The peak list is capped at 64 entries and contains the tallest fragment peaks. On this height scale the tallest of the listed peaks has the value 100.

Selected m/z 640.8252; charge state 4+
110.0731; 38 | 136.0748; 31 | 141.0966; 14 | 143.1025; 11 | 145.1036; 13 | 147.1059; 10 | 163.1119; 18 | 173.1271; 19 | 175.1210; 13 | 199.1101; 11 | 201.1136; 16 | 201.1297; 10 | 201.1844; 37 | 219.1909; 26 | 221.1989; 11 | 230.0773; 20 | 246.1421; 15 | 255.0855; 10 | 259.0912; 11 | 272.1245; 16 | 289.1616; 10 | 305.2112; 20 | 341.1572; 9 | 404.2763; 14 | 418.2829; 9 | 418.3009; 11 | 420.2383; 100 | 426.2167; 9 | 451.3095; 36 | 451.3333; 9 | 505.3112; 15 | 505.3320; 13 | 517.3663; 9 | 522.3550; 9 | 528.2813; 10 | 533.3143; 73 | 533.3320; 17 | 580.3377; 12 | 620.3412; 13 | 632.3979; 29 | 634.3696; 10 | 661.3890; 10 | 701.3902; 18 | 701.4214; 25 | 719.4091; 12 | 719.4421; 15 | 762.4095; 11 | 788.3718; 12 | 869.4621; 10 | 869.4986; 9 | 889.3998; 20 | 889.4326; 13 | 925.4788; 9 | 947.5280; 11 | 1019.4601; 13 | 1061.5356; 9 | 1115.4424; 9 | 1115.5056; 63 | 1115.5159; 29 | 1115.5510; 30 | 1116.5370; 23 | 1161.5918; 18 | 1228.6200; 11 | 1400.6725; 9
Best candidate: (itraq8)-DLVSIDNVGDIPETFNTHNR
Match confidence: 99%
Competing matches: none
Monoisotopic mass: 2559.2872 Da
Intensity explained: 32%
Backbone bonds with an ion: 12 of 19
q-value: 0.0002
Protein match: Agenet domain-containing protein (Ahy_A05g024579, A0A445D6S5)
Taxon: Arachis hypogaea
Precursor neutral mass: 2559.272 Da
Peak annotations: 110.0731 imm H, 175.1210 y1, 272.1245 int VGD, 289.1616 y2, 305.2112 cleaved tag, 420.2383 b1, 426.2167 y3, 505.3320 a2, 533.3320 b2, 632.3979 b3, 701.4214 b4-H2O, 788.3718 y6, 889.4326 y7, 947.5280 b6, 1115.5159 y9, 1228.6200 y10, 1400.6725 y12

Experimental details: Taxon: Arachis hypogaea. Sample details: run type: fraction series; material: shell; extract: high-pH reversed-phase peptide fraction; itraq channels: mixed treatment conditions. Protease used: trypsin. Instrument | TripleTOF 5600.